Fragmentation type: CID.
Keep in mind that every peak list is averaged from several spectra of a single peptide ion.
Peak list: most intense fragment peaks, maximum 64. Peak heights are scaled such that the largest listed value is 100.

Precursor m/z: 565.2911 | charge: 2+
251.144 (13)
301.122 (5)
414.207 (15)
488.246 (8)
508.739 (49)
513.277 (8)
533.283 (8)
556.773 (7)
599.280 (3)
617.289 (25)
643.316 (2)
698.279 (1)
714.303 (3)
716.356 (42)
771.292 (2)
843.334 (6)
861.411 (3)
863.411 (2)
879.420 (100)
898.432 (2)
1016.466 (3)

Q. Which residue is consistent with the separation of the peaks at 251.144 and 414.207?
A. The distance between the peaks is 163.063, which fits the residue mass of tyrosine (Y), 163.063.

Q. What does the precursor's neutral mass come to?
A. M = (m/z − 1.00728) × 2 = 1128.568 Da.

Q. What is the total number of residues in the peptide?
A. It has 10 residues.

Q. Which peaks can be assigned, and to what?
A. {"y8": 879.42, "y9++": 508.74, "y7": 716.36, "y6": 617.29, "b3": 414.21, "b2": 251.14, "y5": 488.25, "b4": 513.28, "precursor-NH3++": 556.77, "internal HY": 301.12, "y9": 1016.47, "y8-H2O": 861.41, "y6-H2O": 599.28, "b8": 898.43}

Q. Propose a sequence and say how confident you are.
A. IHYVEQGAGR
Certainty: almost certain, 99%

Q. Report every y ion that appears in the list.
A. y5, y6, y7, y8 and y9.

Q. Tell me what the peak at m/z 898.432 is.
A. Peak m/z 898.432 -> b8: the first 8 residues (IHYVEQGA), charge 1+.